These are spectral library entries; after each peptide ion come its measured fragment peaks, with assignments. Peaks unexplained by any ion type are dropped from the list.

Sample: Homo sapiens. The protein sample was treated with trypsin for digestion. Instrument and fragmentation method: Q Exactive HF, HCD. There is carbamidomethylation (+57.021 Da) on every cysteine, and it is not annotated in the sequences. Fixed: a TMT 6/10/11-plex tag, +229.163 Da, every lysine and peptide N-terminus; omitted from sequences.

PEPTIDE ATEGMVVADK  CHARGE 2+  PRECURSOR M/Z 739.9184
230.170 999 tag ion
231.097 17 TE internal
273.212 173 a1
288.119 44 TEG internal
288.138 24 GMV internal
301.207 250 b1
318.111 24 EGM internal
359.249 17 y1-NH3
374.260 69 a2
376.275 671 y1
384.244 19 b2-H2O
402.255 130 b2
419.159 26 TEGM internal
491.302 136 y2
503.302 98 a3
513.286 23 b3-H2O
531.297 175 b3
562.340 228 y3
588.319 287 b4
661.408 180 y4
691.364 235 a5
719.359 466 b5
730.912 29 p-H2O^2+
760.476 106 y5
790.433 81 a6
800.417 17 b6-H2O
818.427 361 b6
889.499 20 a7
891.516 37 y6
917.495 189 b7
948.538 98 y7
988.532 48 b8
1077.583 40 y8
1103.560 134 b9
1178.630 60 y9
How sure: very high

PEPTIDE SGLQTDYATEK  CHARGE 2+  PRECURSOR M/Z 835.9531
136.076 74 immonium Y
230.170 999 tag ion
289.207 88 a1
317.202 121 b1
346.229 42 a2
356.213 32 b2-H2O
374.223 214 b2
376.275 320 y1
459.312 212 a3
487.308 248 b3
505.318 110 y2
587.371 91 a4
606.366 188 y3
615.366 218 b4
677.403 118 y4
688.419 34 a5
716.415 74 b5
813.430 43 b6-H2O
831.440 495 b6
840.466 262 y5
955.492 82 y6
966.508 65 a7
994.504 127 b7
1056.541 81 y7
1065.542 79 b8
1148.579 32 b9-H2O
1166.588 66 b9
1184.602 39 y8
1295.628 67 b10
How sure: very high

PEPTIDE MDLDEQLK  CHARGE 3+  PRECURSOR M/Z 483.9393
217.082 40 DE-CO internal
230.170 469 tag ion
245.077 46 DE internal
333.215 62 a1
359.249 21 y1-NH3
361.210 128 b1
376.275 999 y1
476.237 927 b2
489.360 486 y2
561.327 58 a3
589.322 226 b3
600.392 139 y3-NH3
617.418 43 y3
704.348 766 b4
805.395 61 a5
833.391 102 b5
933.453 20 a6
961.449 23 b6
How sure: very high

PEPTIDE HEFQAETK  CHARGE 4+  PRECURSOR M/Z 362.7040
110.072 143 immonium H
120.081 516 immonium F
184.118 47 b1^2+
230.170 999 tag ion
248.639 139 b2^2+
322.173 98 b3^2+
339.234 83 a1
367.229 378 b1
376.276 583 y1
377.690 31 b4-NH3^2+
386.203 118 b4^2+
459.313 50 y2-H2O
468.277 68 a2
477.323 206 y2
496.271 482 b2
588.355 40 y3-H2O
615.345 75 a3
643.340 294 b3
771.398 37 b4
How sure: very high